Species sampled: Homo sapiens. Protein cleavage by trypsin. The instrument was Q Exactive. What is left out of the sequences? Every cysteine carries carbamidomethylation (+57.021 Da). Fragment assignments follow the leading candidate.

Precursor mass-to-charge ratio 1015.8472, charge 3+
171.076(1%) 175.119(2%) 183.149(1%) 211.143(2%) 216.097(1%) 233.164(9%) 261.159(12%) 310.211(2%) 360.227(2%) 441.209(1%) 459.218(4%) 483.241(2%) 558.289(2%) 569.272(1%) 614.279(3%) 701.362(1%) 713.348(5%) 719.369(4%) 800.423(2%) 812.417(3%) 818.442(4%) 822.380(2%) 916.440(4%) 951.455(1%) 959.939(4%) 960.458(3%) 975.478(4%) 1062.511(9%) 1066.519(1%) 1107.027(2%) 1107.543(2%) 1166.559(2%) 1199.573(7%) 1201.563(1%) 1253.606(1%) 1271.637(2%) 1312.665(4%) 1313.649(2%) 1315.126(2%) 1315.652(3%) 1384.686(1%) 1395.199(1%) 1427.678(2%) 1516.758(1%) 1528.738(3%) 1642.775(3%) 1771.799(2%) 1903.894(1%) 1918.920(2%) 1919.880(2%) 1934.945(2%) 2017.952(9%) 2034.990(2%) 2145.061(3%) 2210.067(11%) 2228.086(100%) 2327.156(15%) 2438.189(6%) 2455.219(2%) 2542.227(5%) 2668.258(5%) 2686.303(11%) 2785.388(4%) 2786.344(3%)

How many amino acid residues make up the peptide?
27 residues in total.

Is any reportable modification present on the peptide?
Nope.

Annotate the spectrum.
175.119 y1+
183.149 int(PI-CO)
211.143 int(PI)
216.097 int(SQ)
233.164 a2+
261.159 b2+
310.211 int(VPI)
360.227 b3+
483.241 y4+
614.279 y5+
701.362 b7-H2O+
713.348 y6+
719.369 b7+
800.423 b8-H2O+
812.417 y7+
818.442 b8+
959.939 y16++
975.478 y8+
1062.511 y9+
1199.573 y10+
1271.637 y22++
1312.665 y11+
1315.126 y23++
1384.686 y25-NH3++
1427.678 y12+
1528.738 y13+
1642.775 y14+
1771.799 y15+
2017.952 y17+
2210.067 y19-H2O+
2228.086 y19+
2327.156 y20+
2438.189 y21-NH3+
2455.219 y21+
2542.227 y22+
2668.258 y24-H2O+
2686.303 y24+
2785.388 y25+

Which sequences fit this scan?
IFVGSSQVPIVFENTDLHSYVVMNHGR
Certainty: 0.99
Other candidates: nothing close

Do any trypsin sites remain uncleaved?
No site was missed.

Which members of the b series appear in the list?
b2, b3, b7 and b8.

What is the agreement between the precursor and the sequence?
Expected m/z 1015.8466; deviation +0.6 ppm.